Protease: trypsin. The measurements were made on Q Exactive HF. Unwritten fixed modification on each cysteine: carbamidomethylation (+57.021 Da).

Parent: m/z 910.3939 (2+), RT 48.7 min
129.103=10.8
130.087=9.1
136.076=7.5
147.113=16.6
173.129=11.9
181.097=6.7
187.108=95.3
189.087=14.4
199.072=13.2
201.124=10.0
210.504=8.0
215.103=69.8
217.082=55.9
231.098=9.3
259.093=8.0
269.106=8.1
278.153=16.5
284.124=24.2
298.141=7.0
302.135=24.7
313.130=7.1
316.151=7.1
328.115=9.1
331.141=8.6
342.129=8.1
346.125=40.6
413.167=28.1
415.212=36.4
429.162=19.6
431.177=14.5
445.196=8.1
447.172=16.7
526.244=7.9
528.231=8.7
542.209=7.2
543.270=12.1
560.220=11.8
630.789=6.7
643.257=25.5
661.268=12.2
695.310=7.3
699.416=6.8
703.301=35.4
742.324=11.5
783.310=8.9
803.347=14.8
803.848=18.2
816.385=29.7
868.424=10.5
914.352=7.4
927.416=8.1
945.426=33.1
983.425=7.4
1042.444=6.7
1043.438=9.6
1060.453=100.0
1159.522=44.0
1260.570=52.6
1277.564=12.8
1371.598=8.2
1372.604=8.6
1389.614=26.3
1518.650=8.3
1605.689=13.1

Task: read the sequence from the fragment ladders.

For the precursor at m/z 910.3939 in charge state 2+, the neutral mass is 1818.773 Da.

The y ladder begins at 19.018 (water plus a proton) and is read from the C-terminus:
y1 147.113: +128.095 = K
y2 278.153: +131.040 = M
y3 415.212: +137.059 = H
y4 543.270: +128.058 = Q
y5 703.301: +160.031 = C(+57.02)
y6 816.385: +113.084 = L/I
y7 945.426: +129.041 = E
y8 1060.453: +115.027 = D
y9 1159.522: +99.069 = V
y10 1260.570: +101.048 = T
y11 1389.614: +129.044 = E
y12 1518.650: +129.036 = E
y13 1605.689: +87.039 = S
Whole peptide (MH+) minus the last y ion: 214.09 = a gap consistent with D + V

Beginning at a proton (1.007), read the b ions from the N-terminus:
b2 215.103: +214.096 = a gap consistent with D + V
b3 302.135: +87.032 = S
b4 431.177: +129.042 = E
b5 560.220: +129.043 = E
b6 661.268: +101.048 = T

What the steps support is (214.096 Da)SEETVDELCQHMK; they leave the rest open. Mass does not tell L from I, so L stands for either.

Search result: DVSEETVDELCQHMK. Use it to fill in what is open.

DV weighs 214.095, for the gap of 214.096.
Total: 1818.776 Da calculated, 1818.773 Da from the precursor.

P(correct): 99%
Peak labels:
* 129.10 = y1-H2O
* 130.09 = y1-NH3
* 147.11 = y1
* 173.13 = TV-CO internal
* 187.11 = a2
* 189.09 = SE-CO internal
* 199.07 = SE-H2O internal
* 201.12 = TV internal
* 215.10 = b2
* 217.08 = SE internal
* 231.10 = ET internal
* 259.09 = EE internal
* 269.11 = HM internal
* 278.15 = y2
* 284.12 = b3-H2O
* 298.14 = VSE-H2O internal
* 302.14 = b3
* 316.15 = VSE internal
* 328.12 = SEE-H2O internal
* 346.13 = SEE internal
* 413.17 = b4-H2O
* 415.21 = y3
* 431.18 = b4
* 445.20 = VSEE internal
* 447.17 = SEET internal
* 526.24 = y4-NH3
* 542.21 = b5-H2O
* 543.27 = y4
* 560.22 = b5
* 630.79 = y10++
* 643.26 = b6-H2O
* 661.27 = b6
* 695.31 = y11++
* 703.30 = y5
* 742.32 = b7-H2O
* 803.35 = y13++
* 803.85 = y13++ M+1
* 816.39 = y6
* 927.42 = y7-H2O
* 945.43 = y7
* 1042.44 = y8-H2O
* 1043.44 = y8-NH3
* 1060.45 = y8
* 1159.52 = y9
* 1260.57 = y10
* 1371.60 = y11-H2O
* 1372.60 = y11-H2O M+1
* 1389.61 = y11
* 1518.65 = y12
* 1605.69 = y13